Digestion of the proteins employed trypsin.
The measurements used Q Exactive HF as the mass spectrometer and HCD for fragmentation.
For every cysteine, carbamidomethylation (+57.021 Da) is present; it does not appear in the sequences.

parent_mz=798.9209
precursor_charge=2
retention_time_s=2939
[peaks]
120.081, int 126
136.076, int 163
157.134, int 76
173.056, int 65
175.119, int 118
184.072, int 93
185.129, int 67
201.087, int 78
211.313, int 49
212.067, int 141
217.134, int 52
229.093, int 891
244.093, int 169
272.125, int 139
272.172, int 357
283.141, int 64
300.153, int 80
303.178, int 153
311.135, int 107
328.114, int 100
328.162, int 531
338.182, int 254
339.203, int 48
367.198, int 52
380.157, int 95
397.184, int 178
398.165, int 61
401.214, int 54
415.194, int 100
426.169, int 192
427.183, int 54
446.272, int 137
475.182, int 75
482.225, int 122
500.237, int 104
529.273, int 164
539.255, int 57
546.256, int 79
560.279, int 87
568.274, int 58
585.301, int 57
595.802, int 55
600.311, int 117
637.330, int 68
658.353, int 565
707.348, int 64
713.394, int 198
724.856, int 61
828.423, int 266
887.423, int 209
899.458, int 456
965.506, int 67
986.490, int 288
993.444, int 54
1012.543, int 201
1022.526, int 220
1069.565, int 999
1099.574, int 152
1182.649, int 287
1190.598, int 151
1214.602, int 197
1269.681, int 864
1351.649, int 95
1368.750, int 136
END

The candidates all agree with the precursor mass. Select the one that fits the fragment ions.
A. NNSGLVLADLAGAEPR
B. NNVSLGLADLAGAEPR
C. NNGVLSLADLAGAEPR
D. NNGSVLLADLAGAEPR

B. Matched b and y fragment ions: 12 for A, 17 for B, 13 for C and 12 for D.

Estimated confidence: almost certain, 99%
Marked peaks:
m/z 175.119: y1
m/z 272.172: y2
m/z 401.214: y3
m/z 529.273: y5
m/z 600.311: y6
m/z 713.394: y7
m/z 828.423: y8
m/z 899.458: y9
m/z 1012.543: y10
m/z 1069.565: y11
m/z 1182.649: y12
m/z 1269.681: y13
m/z 1368.750: y14
m/z 229.093: b2
m/z 328.162: b3
m/z 415.194: b4
m/z 585.301: b6
m/z 212.067: b2-NH3
m/z 311.135: b3-NH3
m/z 397.184: b4-H2O
m/z 398.165: b4-NH3
m/z 568.274: b6-NH3
m/z 157.134: internal LA-CO
m/z 185.129: internal LA
m/z 201.087: internal AE